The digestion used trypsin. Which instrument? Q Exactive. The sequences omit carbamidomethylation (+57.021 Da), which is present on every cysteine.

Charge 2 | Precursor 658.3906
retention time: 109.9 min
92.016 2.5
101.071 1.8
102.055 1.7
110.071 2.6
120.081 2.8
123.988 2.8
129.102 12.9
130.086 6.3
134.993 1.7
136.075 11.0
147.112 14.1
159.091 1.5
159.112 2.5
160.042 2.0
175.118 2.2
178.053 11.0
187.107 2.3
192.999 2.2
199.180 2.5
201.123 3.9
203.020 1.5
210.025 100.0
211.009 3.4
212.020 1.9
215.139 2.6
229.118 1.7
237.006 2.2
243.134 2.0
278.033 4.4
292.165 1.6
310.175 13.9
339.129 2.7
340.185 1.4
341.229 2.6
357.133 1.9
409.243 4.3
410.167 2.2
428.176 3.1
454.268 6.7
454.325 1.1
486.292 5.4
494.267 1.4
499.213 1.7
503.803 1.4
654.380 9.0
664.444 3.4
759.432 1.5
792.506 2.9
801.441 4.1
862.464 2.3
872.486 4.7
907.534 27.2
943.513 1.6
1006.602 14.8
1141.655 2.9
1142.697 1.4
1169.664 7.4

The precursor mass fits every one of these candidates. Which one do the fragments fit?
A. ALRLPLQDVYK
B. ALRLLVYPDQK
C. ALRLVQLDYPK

Final answer: A, ALRLPLQDVYK. In terms of matched b and y ions, the counts are 12 for A, 4 for B and 4 for C.

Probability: 99%
Interpreted peaks:
y1	147.112
y2	310.175
y3	409.243
y7	862.464
b3	341.229
b6	664.444
b7	792.506
b8	907.534
b8 2+	454.268
b9	1006.602
b9 2+	503.803
b10	1169.664
y1-H2O	129.102
y1-NH3	130.086
y2-H2O	292.165
Imm-Q	101.071
Imm-Y	136.075